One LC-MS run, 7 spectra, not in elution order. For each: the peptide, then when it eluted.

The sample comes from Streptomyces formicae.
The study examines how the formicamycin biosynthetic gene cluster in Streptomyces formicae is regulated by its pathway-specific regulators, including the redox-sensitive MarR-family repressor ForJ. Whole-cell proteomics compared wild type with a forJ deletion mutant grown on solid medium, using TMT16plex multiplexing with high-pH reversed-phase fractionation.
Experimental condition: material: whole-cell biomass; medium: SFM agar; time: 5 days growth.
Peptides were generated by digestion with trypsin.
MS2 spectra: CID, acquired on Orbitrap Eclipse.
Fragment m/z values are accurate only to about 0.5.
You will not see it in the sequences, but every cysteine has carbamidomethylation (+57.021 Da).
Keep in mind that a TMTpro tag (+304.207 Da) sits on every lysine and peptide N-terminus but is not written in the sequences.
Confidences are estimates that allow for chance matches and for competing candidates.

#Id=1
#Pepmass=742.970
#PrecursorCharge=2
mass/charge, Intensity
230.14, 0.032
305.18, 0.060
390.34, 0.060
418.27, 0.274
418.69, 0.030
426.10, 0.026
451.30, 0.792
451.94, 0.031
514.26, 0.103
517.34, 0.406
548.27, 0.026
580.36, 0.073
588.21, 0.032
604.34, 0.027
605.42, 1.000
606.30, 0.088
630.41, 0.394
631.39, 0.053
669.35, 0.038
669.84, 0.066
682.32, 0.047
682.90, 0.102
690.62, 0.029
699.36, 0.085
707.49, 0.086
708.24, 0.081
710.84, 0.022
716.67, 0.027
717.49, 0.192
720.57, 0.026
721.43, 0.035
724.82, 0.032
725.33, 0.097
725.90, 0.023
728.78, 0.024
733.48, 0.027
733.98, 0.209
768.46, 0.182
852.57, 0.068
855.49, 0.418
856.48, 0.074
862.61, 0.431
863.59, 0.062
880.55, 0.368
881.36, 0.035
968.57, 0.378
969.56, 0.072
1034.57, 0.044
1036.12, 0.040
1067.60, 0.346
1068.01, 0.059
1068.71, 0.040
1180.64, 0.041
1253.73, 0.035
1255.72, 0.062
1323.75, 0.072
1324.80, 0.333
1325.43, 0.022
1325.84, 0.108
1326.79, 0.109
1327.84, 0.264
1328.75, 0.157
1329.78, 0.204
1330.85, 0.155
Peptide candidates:
1. LVISYPGK (prob. 0.99)
Assignments: 605.42 (y3) | 451.30 (y1) | 862.61 (b5-H2O) | 855.49 (y5) | 517.34 (b2) | 630.41 (b3) | 968.57 (y6) | 880.55 (b5) | 1067.60 (y7) | 418.27 (b1) | 733.98 (p-H2O(2+)) | 717.49 (b4) | 768.46 (y4) | 606.30 (y3+i) | 699.36 (b4-H2O) | 856.48 (y5+i) | 969.56 (y6+i) | 852.57 (a5) | 863.59 (b5-H2O+i) | 390.34 (a1) | 631.39 (b3+i) | 1034.57 (b7) | 881.36 (b5+i)
Elution time: 74.3 minutes

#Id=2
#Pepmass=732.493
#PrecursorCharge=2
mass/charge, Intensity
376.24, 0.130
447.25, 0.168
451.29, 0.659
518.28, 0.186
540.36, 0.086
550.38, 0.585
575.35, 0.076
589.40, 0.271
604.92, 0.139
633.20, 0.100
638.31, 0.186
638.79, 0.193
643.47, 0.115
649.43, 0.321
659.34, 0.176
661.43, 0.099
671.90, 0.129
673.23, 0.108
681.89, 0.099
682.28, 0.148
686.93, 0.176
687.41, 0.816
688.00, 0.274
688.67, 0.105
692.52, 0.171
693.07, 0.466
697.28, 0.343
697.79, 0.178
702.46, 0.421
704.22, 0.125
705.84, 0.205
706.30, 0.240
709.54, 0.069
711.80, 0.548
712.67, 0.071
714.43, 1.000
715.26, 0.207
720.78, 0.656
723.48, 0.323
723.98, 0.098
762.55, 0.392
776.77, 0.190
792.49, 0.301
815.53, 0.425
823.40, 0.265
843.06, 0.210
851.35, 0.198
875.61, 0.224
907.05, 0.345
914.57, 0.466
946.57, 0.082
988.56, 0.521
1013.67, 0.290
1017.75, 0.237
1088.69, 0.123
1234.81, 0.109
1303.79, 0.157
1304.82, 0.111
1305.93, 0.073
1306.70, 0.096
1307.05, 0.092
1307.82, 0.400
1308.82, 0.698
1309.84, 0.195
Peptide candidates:
1. AAAAILVVK (prob. 0.99)
Assignments: 451.29 (y1) | 550.38 (y2) | 914.57 (b7) | 815.53 (b6) | 702.46 (b5) | 762.55 (y4) | 723.48 (p-H2O(2+)) | 649.43 (y3) | 1013.67 (b8) | 589.40 (b4) | 1017.75 (y7) | 875.61 (y5) | 518.28 (b3) | 447.25 (b2) | 376.24 (b1) | 1088.69 (y8) | 946.57 (y6)
Elution time: 77.8 minutes

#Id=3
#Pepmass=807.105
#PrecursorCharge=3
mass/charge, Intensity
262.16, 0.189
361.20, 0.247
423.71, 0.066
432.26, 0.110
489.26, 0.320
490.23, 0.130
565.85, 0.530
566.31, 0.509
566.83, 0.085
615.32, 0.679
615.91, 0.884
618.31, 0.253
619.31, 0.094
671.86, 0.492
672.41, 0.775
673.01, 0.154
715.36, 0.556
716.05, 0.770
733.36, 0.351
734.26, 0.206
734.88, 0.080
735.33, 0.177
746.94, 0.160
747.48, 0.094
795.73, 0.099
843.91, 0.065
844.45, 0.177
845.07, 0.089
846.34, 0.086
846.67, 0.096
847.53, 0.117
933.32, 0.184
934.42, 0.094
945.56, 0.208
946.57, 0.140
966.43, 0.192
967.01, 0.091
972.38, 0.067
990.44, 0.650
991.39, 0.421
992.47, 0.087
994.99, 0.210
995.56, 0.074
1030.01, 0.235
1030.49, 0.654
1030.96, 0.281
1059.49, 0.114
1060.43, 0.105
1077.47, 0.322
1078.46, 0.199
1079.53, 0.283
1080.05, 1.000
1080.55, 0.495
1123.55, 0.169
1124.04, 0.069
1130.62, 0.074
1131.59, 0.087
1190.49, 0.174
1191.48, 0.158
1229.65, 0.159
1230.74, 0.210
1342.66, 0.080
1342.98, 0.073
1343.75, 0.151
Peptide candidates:
1. LESLVVNAVLSGEADEGAVSR (prob. 0.99)
Assignments: 1080.05 (b19(2+)) | 672.41 (b10(2+)) | 615.32 (b9(2+)) | 1030.49 (b18(2+)) | 990.44 (y10) | 715.36 (b11(2+)) | 565.85 (b8(2+)) | 991.39 (y10+i) | 733.36 (y7) | 1077.47 (y11) | 489.26 (y5) | 618.31 (y6) | 361.20 (y3) | 994.99 (b17(2+)) | 945.56 (b6) | 734.26 (y7+i) | 1078.46 (y11+i) | 262.16 (y2) | 933.32 (y9) | 844.45 (b14(2+)) | 1190.49 (y12) | 1123.55 (b20(2+)) | 1229.65 (b9) | 1191.48 (y12+i) | 946.57 (b6+i) | 490.23 (y5+i) | 1059.49 (y11-H2O or b7) | 432.26 (y4) | 747.48 (b4) | 619.31 (y6+i) | 934.42 (y9+i) | 1130.62 (b8) | 1342.98 (b10) | 972.38 (y10-H2O) | 423.71 (b5(2+))
Elution time: 102.4 minutes

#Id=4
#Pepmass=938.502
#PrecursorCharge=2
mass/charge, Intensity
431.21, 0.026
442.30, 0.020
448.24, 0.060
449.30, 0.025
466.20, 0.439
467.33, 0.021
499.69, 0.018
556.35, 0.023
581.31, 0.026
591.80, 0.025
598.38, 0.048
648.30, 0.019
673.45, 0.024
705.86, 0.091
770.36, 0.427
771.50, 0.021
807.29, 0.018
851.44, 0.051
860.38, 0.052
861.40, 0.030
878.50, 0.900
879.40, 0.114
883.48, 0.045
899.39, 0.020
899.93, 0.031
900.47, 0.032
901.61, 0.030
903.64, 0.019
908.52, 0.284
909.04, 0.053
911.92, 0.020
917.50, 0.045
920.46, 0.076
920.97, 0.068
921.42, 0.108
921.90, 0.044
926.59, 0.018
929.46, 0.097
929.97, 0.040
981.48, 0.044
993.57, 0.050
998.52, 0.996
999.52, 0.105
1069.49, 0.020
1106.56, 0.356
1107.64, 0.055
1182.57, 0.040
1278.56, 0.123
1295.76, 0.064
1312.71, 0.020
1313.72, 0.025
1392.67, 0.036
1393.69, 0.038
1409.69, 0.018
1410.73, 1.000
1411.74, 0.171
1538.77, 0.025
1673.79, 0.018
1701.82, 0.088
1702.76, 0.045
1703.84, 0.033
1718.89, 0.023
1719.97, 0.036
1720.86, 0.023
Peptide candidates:
1. HRGDIDAILDQYR (prob. 0.99)
Assignments: 1410.73 (b10) | 998.52 (b6) | 878.50 (y7) | 466.20 (y3) | 770.36 (b4) | 1106.56 (y9) | 1411.74 (b10+i) | 1278.56 (y11) | 879.40 (y7+i) | 999.52 (b6+i) | 929.46 (p-H2O(2+)) | 705.86 (b10(2+)) | 1701.82 (b12) | 1295.76 (b9) | 448.24 (y3-H2O) | 1107.64 (y9+i) | 860.38 (y7-H2O) | 851.44 (b12(2+)) | 993.57 (y8) | 598.38 (b2) | 883.48 (b5) | 1702.76 (b12+i) | 981.48 (b6-NH3) | 1182.57 (b8) | 1393.69 (b10-NH3) | 1392.67 (b10-H2O) | 1538.77 (b11) | 449.30 (y3-H2O+i) | 591.80 (b8(2+)) | 771.50 (b4+i) | 467.33 (y3+i) | 442.30 (b1) | 1069.49 (b7)
Elution time: 65.6 minutes

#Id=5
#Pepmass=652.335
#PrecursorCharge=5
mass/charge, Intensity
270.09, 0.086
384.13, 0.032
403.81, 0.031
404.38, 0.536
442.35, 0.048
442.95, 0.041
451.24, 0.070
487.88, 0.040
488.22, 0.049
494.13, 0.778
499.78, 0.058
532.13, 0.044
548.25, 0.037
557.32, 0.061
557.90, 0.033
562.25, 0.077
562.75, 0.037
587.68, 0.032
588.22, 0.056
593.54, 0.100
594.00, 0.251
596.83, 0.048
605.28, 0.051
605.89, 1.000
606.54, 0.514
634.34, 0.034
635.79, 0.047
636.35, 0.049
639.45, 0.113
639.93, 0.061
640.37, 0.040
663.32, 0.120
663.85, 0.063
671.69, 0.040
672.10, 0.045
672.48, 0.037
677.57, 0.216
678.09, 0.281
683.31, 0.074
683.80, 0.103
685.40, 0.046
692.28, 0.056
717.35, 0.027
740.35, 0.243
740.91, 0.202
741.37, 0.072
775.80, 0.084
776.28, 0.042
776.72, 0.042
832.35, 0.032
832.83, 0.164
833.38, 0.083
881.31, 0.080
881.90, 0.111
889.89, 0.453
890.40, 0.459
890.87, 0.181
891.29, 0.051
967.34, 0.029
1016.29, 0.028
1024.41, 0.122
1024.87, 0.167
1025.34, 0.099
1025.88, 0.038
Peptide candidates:
1. DVFTCNHGPFANNPGDPDDKK (prob. 0.99)
Assignments: 605.89 (y5(2+)) | 889.89 (b13(2+) or y11(2+)) | 594.00 (y11(3+)) | 740.35 (b10(2+) or y8(2+)) | 1024.87 (b16(2+)) | 832.83 (b12(2+)) | 663.32 (y6(2+)) | 775.80 (b11(2+)) | 451.24 (y1)
Elution time: 64.1 minutes

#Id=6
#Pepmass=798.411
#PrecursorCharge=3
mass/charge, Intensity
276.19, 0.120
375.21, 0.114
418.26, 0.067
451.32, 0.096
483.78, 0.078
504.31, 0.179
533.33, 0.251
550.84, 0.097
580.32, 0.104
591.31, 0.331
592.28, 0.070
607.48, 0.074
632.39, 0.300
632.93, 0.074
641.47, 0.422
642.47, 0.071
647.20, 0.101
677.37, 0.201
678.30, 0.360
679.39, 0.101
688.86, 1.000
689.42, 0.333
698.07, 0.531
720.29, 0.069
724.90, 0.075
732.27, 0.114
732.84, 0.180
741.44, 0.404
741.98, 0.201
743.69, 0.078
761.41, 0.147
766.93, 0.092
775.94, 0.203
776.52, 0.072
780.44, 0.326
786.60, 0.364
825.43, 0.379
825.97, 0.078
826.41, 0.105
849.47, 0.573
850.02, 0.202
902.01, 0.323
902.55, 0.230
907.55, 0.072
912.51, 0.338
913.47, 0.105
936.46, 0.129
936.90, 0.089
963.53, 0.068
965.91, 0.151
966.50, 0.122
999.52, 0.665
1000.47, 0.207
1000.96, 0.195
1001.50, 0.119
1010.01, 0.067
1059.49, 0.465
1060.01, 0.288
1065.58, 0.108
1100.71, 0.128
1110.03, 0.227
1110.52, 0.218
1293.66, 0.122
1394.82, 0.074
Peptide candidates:
1. TTINTMVDTLSSFSSEVTR (prob. 0.99)
Assignments: 688.86 (b10-H2O(2+)) | 999.52 (y9) | 849.47 (b13-H2O(2+)) | 698.07 (b10(2+)) | 1059.49 (b17(2+)) | 641.47 (b9(2+)) | 741.44 (b11(2+)) | 825.43 (y7) | 678.30 (y6) | 912.51 (y8) | 591.31 (y5) | 902.01 (b14(2+)) | 632.39 (b9-H2O(2+)) | 533.33 (b7(2+)) | 1110.03 (b18(2+)) | 1000.47 (y9+i) | 775.94 (b12-H2O(2+)) | 1000.96 (b16-H2O(2+)) | 504.31 (y4) | 936.46 (b15-H2O(2+)) | 966.50 (b6) | 276.19 (y2) | 375.21 (y3) | 1065.58 (b7) | 913.47 (y8+i) | 679.39 (y6+i) | 483.78 (b6(2+)) | 1394.82 (b10) | 607.48 (y11(2+)) | 592.28 (y5+i) | 418.26 (b5(2+)) | 1010.01 (b16(2+))
Elution time: 101.3 minutes

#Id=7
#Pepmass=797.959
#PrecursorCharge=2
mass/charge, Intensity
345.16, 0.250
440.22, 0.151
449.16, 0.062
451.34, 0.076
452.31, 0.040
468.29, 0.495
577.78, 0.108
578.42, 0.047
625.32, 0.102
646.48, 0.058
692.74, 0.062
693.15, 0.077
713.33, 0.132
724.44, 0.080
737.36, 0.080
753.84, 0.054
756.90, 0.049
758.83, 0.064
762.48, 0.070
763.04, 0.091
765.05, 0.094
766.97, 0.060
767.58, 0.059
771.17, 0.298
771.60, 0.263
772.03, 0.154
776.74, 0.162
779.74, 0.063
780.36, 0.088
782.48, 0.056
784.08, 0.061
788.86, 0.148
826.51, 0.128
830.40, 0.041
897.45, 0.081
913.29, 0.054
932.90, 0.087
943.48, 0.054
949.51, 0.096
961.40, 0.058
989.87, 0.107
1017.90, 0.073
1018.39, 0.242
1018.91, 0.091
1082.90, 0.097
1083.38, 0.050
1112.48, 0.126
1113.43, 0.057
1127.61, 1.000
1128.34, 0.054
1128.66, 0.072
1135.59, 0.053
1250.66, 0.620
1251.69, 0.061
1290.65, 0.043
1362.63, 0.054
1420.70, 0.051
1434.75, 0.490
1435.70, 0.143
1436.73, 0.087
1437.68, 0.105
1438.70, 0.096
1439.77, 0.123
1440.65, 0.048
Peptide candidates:
1. YPSLGTVLDGLR (prob. 0.99)
Assignments: 1127.61 (y11) | 1250.66 (b9) | 468.29 (b1) | 345.16 (y3) | 440.22 (a1) | 788.86 (p-H2O(2+)) | 737.36 (a4) | 1251.69 (b9+i) | 943.48 (y9) | 1135.59 (b8) | 1420.70 (b11) | 1290.65 (b10-NH3) | 830.40 (y8)
Elution time: 92.8 minutes